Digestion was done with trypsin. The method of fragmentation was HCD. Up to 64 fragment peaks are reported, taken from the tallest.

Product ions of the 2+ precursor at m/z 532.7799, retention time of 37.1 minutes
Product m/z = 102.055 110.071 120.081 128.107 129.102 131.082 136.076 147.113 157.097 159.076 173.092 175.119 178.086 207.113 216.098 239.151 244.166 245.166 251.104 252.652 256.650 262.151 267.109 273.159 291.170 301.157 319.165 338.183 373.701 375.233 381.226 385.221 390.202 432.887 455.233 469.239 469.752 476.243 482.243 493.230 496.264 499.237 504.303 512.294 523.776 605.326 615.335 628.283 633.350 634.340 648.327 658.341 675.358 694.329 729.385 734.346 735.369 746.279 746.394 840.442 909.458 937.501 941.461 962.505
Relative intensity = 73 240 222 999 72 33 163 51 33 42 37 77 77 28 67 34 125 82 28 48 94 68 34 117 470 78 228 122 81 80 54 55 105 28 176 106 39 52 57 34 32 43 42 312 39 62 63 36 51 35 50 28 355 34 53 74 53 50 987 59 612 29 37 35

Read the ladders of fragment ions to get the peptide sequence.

The precursor sits at m/z 532.7799 with charge 2+, so the neutral mass is 1063.545 Da.

The y ladder begins at 19.018 (water plus a proton) and is read from the C-terminus:
y1 175.119: +156.101 = R
y2 262.151: +87.032 = S
y3 375.233: +113.082 = L/I
y4 512.294: +137.061 = H
y5 675.358: +163.064 = Y
y6 746.394: +71.036 = A
y7 909.458: +163.064 = Y
Last y ion to whole peptide (MH+): 155.09 = L/I with the terminal +42.01

The b-ion series, read from the N-terminus, with a start of 1.007 (one proton):
b 319.165: +318.158 = an unresolved gap
b 390.202: +71.037 = A

Calculated mass 1063.545 Da; matched peptide (ac)-LYAYHLSR. The steps do not tell L from I, so the letters chosen there are not shown by the ladders.

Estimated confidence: 99%
Peaks accounted for: 175.119 (y1), 262.151 (y2), 375.233 (y3), 512.294 (y4), 256.650 (y4²⁺), 675.358 (y5), 338.183 (y5²⁺), 746.394 (y6), 373.701 (y6²⁺), 909.458 (y7), 455.233 (y7²⁺), 319.165 (b2), 390.202 (b3), 301.157 (b2-H2O), 128.107 (a1), 291.170 (a2), 523.776 (precursor-H2O²⁺), 110.071 (imm H), 136.076 (imm Y)